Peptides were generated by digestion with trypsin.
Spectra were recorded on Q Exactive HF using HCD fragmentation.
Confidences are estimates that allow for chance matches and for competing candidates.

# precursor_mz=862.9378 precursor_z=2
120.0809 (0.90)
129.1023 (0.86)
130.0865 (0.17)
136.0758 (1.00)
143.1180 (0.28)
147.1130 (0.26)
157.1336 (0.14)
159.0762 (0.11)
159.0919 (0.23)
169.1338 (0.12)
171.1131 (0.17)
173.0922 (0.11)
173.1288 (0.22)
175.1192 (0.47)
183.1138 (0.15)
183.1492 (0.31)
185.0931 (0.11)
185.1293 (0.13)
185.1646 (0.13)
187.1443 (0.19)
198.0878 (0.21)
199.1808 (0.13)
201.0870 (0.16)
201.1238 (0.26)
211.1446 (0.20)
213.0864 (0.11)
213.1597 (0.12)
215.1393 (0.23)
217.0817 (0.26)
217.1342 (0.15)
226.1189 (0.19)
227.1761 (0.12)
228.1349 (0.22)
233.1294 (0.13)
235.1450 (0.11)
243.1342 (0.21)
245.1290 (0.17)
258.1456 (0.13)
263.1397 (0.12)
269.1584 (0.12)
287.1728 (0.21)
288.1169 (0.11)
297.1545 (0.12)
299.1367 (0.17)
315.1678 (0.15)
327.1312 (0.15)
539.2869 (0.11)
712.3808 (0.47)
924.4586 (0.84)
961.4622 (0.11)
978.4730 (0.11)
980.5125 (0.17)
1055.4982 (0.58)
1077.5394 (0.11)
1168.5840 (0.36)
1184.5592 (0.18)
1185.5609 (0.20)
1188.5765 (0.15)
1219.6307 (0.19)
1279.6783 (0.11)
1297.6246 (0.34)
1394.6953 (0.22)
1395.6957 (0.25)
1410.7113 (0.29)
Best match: GTGVLEIMPDGYGFLR - 0.99
Modified residues: none
Calculated monoisotopic mass: 1723.8603 Da
Precursor mass error: +0.4 ppm
Share of listed intensity explained: 42%
Backbone bonds with an ion: 8 of 15
Measured neutral mass: 1723.861 Da
Residues whose order the peaks leave open: G1-T2, G3-V4, P9-D10, G11-L15
Ions assigned:
mz,ion
136.0758,imm(Y)
120.0809,imm(F)
924.4586,y8+
1055.4982,y9+
175.1192,y1+
712.3808,y6+
1168.5840,y10+
1297.6246,y11+
1410.7113,y12+
198.0878,b3-H2O+
287.1728,a4+
315.1678,b4+
258.1456,internal-TGV
297.1545,b4-H2O+
159.0762,b2+
539.2869,b6-H2O+